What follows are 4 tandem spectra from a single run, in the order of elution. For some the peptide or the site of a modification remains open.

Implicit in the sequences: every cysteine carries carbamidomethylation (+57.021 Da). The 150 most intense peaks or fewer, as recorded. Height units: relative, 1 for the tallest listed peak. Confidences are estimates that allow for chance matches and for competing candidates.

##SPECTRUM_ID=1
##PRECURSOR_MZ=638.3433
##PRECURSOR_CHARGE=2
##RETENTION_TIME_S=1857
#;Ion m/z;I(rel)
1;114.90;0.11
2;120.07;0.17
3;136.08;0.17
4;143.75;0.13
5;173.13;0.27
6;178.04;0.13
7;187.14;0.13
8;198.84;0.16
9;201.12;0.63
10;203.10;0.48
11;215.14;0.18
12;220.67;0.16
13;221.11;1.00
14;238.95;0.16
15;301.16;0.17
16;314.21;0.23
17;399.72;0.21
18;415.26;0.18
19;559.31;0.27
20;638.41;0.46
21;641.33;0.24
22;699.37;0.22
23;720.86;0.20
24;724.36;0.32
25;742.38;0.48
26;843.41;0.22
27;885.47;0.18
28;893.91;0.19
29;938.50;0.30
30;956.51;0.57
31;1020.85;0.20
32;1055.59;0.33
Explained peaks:
120.07,y1+
173.13,a2+
187.14,internal IT-CO
201.12,b2+
203.10,y2-H2O+
215.14,internal IT
221.11,y2+
314.21,b3+
415.26,b4+
559.31,b6+
699.37,b8-H2O+
885.47,b10+
938.50,b11-H2O+
956.51,b11+
Peptide call: SLITSGASPAAVTT, 99%
Calculated mass: 1274.6718 Da | Precursor mass error: +0.2 ppm | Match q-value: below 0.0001

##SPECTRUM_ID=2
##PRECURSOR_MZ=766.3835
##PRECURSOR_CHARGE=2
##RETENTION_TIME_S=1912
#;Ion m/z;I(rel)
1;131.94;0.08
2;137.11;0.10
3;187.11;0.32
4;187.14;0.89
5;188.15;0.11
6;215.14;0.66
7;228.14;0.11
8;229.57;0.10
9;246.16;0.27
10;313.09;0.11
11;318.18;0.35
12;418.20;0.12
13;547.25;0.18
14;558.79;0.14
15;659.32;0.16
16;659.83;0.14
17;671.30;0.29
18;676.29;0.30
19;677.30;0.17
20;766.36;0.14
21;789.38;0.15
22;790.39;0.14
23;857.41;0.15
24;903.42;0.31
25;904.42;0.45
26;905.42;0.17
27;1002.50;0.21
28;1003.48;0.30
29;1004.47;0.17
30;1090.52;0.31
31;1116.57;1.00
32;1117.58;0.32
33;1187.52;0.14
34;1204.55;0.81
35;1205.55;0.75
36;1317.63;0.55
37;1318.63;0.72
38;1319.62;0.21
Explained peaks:
187.11,internal SV
187.14,a2+
188.15,a2+ 13C
215.14,b2+
228.14,internal LN
246.16,y2+
418.20,y4+
547.25,y5+
659.32,y12++
659.83,y12++ 13C
676.29,y6+
677.30,y6+ 13C
789.38,y7+
790.39,y7+ 13C
904.42,y8+
905.42,y8+ 13C
1003.48,y9+
1090.52,y10+
1187.52,y11-NH3+
1204.55,y11+
1205.55,y11+ 13C
1317.63,y12+
1318.63,y12+ 13C
Peptide call: TILNSVN(deam)LEEGDAR, 95%
Calculated mass: 1530.7526 Da | Precursor mass error: -0.1 ppm | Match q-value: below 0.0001

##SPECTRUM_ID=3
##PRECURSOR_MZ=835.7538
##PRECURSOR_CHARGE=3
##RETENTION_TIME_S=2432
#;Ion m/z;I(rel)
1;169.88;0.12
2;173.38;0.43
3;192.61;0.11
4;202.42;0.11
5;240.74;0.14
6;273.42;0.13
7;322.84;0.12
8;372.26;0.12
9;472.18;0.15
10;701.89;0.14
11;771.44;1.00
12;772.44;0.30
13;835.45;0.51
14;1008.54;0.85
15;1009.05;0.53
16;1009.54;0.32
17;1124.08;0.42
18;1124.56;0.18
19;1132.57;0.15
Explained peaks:
472.18,b5-H2O+
771.44,y7+
772.44,y7+ 13C
1008.54,y18++
1009.05,y18++ 13C
1009.54,y18++ 13C2
1124.08,y21++
Peptide call: EESGSPDLDAHLEQLLPTIGEVR, 60%; alternatively something unlisted, 40%

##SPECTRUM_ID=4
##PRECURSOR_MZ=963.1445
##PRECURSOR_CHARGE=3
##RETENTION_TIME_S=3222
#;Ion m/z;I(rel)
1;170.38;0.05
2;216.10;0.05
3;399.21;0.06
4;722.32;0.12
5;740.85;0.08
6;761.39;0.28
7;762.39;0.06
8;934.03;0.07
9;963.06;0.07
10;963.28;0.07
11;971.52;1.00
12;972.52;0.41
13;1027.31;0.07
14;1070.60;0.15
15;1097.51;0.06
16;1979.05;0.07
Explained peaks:
722.32,b6+
761.39,y6+
762.39,y6+ 13C
971.52,y8+
972.52,y8+ 13C
1070.60,y9+
Peptide call: SYSPTWFTYNELSQLVPLPLAW(diox)DK, 35%; alternatively something unlisted, 65%

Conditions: The biological source of the sample is Ferrimicrobium acidiphilum DSM 19497. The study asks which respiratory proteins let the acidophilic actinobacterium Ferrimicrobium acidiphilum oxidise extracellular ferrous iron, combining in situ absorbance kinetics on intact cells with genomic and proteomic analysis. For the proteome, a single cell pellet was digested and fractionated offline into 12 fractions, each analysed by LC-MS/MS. Sample details: strain: DSM 19497; material: cells. Protein cleavage by trypsin. For these measurements the instrument was Orbitrap Fusion and fragmentation was done by HCD.